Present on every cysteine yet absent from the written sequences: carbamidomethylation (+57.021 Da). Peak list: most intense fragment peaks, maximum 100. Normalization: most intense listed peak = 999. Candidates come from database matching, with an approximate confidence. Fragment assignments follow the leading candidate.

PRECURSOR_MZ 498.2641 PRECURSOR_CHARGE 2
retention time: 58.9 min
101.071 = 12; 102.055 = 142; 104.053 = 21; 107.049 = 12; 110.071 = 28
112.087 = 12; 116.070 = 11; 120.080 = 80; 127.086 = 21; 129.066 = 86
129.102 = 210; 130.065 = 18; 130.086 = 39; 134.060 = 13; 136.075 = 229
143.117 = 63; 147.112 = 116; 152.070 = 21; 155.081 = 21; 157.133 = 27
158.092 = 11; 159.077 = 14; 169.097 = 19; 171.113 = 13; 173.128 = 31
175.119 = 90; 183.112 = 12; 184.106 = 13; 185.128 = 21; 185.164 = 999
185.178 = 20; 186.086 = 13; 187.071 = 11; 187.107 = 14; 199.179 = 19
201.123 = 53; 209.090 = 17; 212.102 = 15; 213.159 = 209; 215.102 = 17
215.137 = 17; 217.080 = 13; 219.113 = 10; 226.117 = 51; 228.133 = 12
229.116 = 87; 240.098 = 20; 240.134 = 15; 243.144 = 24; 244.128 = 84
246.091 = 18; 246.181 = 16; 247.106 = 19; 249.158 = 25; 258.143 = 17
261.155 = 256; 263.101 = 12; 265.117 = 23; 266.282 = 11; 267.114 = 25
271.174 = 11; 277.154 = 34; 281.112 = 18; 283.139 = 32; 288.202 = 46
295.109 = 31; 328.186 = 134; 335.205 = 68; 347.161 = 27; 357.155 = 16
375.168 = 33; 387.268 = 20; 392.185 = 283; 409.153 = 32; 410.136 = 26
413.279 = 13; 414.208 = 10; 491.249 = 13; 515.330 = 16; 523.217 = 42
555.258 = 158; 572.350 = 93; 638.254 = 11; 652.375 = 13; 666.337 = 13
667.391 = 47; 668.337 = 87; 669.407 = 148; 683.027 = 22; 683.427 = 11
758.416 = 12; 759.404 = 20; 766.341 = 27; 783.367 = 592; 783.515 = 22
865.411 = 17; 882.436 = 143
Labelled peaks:
  147.112 y1 +K
  261.155 y2 +N
  555.258 y4 +YM
  668.337 y5 +L
  783.367 y6 +D
  392.185 y6^2
  882.436 y7 +V
  213.159 b2 +LV
  328.186 b3 +D
  129.102 y1-18
  130.086 y1-17
  243.144 y2-18
  244.128 y2-17
  375.168 y3-17
  766.341 y6-17
  865.411 y7-17
  185.164 a2
  187.107 internal VD-28
  201.123 internal DL-28
  215.102 internal VD
  229.116 internal DL
  246.091 internal MN
  249.158 internal LY-28
  267.114 internal YM-28
  277.154 internal LY
  295.109 internal YM
  409.153 internal YMN
  491.249 internal VDLY
  523.217 internal DLYM
  104.053 imm. M
  136.075 imm. Y
Rank 1: LVDLYMNK
Probability: 0.99
Modified residues: none
Formula: C45H74N10O13S
Precursor mass error: -2.1 ppm
Backbone bonds with an ion: 6 of 7
Protein match: Enoyl reductase (ER) domain-containing protein (AXG93_4542s1560, A0A176W2E0)
Neutral mass: 994.514 Da
Order not shown by the fragments: Y5-M6

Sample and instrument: organism=Marchantia polymorpha. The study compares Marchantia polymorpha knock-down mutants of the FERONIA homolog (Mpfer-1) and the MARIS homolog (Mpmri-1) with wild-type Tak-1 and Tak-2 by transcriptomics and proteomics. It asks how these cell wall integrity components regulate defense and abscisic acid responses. Recorded for this sample: run type: fraction series; material: thallus with rhizoids; pooled conditions: Tak-1, Tak-2, Mpfer-1, Mpmri-1; extract: strong cation exchange fractionation; fraction: SCX fraction 7. Protease used: trypsin. Tandem mass spectra were obtained on Q Exactive Plus by means of HCD fragmentation.